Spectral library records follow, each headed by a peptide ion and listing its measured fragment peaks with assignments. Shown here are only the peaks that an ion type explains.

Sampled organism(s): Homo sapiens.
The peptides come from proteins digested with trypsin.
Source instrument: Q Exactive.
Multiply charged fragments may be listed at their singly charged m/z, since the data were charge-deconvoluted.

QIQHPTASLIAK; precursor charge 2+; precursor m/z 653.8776
147.113	20 (y1),
199.180	5 (LI-28 internal),
201.123	11 (y2-17),
214.155	18 (a2),
218.149	34 (y2),
224.139	5 (b2-18),
227.174	4 (LI internal),
242.149	12 (b2),
331.234	4 (y3),
352.197	13 (b3-18),
370.209	5 (b3),
469.277	4 (y9^2),
470.257	4 (PTASL internal),
479.761	6 (b9-18^2),
489.254	7 (b4-18),
490.242	16 (b4-17),
507.267	6 (b4),
524.799	5 (y10-17^2),
536.800	5 (b10-17^2),
800.481	100 (y8),
846.399	5 (b8-17),
937.545	19 (y9),
958.496	29 (b9-18),
976.526	12 (b9),
1072.580	18 (b10-17)
Conf.: 99%

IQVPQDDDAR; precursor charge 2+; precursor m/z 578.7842
175.118	4 (y1),
225.123	7 (b2-17),
226.118	1 (PQ internal),
242.149	46 (b2),
246.155	13 (y2),
341.217	24 (b3),
361.183	3 (y3),
456.174	1 (PQDD internal),
458.213	2 (y8^2),
476.204	1 (y4),
571.201	2 (PQDDD internal),
591.235	2 (y5),
719.299	3 (y6),
816.345	100 (y7),
915.411	26 (y8),
1026.449	1 (y9-17)
Conf.: 99%

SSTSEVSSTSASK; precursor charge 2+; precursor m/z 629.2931
147.076	11 (a2),
147.112	10 (y1),
161.091	3 (ST-28 internal),
171.076	10 (ST-18 internal),
175.071	12 (b2),
189.086	9 (ST internal),
199.071	3 (SE-18 internal),
217.081	9 (SE internal),
234.144	12 (y2),
258.108	28 (b3-18),
300.118	11 (TSE-18 internal),
305.180	7 (y3),
316.150	3 (SEV internal),
318.129	9 (TSE internal),
345.140	8 (b4-18),
392.215	12 (y4),
417.196	3 (TSEV internal),
474.182	9 (b5-18),
493.261	10 (y5),
573.250	3 (b6-18),
580.294	21 (y6),
667.324	100 (y7),
766.393	71 (y8),
877.430	4 (y9-18),
895.434	44 (y9),
964.453	3 (y10-18),
982.467	61 (y10),
1065.506	24 (y11-18),
1083.518	27 (y11)
Conf.: 99%

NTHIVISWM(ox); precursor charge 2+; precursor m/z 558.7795
159.091	44 (Imm-W),
166.053	100 (y1),
335.145	9 (b3-18),
352.131	26 (y2),
353.153	41 (b3),
438.243	8 (a4),
466.240	62 (b4),
565.310	42 (b5),
678.387	8 (b6),
747.413	20 (b7-18)
Conf.: 99%

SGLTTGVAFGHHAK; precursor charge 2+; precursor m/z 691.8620
147.112	10 (y1),
215.139	9 (LT internal),
218.149	11 (y2),
240.133	4 (b3-18),
258.144	26 (b3),
341.180	18 (b4-18),
355.208	27 (y3),
359.193	18 (b4),
442.232	11 (b5-18),
492.268	9 (y4),
499.248	12 (b6-18),
549.288	16 (y5),
554.293	7 (y11-18^2),
619.834	7 (y12^2),
669.359	4 (b8-18),
687.368	4 (b8),
696.357	37 (y6),
767.393	89 (y7),
866.464	23 (y8),
923.482	100 (y9),
1024.529	74 (y10),
1125.580	75 (y11),
1382.718	87 (parent)
Conf.: 99%